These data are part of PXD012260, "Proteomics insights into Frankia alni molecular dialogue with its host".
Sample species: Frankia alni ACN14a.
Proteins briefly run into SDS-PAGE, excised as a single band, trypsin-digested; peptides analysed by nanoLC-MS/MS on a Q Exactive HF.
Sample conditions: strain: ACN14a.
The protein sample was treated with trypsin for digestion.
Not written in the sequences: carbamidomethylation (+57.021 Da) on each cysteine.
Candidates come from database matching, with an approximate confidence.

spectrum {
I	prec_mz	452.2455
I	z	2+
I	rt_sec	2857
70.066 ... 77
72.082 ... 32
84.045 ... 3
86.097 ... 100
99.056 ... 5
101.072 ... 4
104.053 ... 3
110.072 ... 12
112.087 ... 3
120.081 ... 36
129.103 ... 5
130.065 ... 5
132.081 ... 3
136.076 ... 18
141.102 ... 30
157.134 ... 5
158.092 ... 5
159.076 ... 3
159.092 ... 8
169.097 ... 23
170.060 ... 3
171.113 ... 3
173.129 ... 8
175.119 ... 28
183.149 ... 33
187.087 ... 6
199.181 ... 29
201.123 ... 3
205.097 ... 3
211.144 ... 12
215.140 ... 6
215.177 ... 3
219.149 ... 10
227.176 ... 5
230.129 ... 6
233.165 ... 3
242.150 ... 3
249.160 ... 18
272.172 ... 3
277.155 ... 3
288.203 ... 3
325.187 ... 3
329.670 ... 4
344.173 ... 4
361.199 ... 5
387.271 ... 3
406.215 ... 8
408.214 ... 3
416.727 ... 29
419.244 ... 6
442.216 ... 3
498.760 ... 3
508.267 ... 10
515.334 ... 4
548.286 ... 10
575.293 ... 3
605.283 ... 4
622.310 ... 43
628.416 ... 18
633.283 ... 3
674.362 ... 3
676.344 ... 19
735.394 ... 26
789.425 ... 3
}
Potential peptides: {"APQFRER": "70%"}
Peaks accounted for:
70.066: immonium P
84.045: immonium E-H2O
101.072: immonium Q
112.087: immonium R-NH3
120.081: immonium F
141.102: a2
158.092: y1-NH3
169.097: b2
175.119: y1
408.214: y6-NH3(2+)
416.727: y6(2+)
735.394: y5